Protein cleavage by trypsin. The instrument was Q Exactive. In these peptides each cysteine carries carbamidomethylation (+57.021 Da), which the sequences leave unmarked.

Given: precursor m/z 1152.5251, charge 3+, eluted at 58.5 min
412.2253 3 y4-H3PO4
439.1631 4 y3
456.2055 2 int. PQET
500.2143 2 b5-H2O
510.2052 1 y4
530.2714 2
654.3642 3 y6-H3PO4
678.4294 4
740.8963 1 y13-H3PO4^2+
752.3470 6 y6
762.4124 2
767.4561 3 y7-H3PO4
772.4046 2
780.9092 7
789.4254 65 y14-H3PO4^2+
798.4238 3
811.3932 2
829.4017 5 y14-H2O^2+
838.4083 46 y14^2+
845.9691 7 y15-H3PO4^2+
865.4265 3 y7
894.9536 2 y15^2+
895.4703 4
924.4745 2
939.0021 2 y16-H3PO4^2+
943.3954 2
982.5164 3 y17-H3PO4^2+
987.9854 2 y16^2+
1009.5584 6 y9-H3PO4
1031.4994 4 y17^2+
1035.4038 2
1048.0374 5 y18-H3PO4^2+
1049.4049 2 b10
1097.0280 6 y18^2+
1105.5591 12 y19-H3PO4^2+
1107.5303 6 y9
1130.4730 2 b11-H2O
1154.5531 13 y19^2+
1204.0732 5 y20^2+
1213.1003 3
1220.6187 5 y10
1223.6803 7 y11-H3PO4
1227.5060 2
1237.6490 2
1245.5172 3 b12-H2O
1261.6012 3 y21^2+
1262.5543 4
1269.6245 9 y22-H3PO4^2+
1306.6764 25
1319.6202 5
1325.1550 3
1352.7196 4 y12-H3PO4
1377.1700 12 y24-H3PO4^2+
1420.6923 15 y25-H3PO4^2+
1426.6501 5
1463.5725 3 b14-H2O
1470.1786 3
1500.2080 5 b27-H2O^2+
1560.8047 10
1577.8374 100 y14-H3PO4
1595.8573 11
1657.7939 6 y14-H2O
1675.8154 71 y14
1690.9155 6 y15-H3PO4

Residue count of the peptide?
The peptide is 30 residues long.

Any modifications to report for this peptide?
Yes, the peptide carries phosphorylation on S28.

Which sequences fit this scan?
VEMGTSSQNDVDMSWIPQETLNQINKAS(ph)PR
P(correct): 99%
Alternative assignments: none found

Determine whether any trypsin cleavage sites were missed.
1 missed: after K26.

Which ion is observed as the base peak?
Ion y14-H3PO4 is the peak at m/z 1577.8374: the last 14 residues (PQETLNQINKASPR), charge 1+ after loss of phosphoric acid.

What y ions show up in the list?
y3, y4, y6, y7, y9, y10, y14, y15, y16, y17, y18, y19, y20 and y21.

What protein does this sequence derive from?
Translocon-associated protein subunit alpha (SSR1, P43307), residues 241 to 270.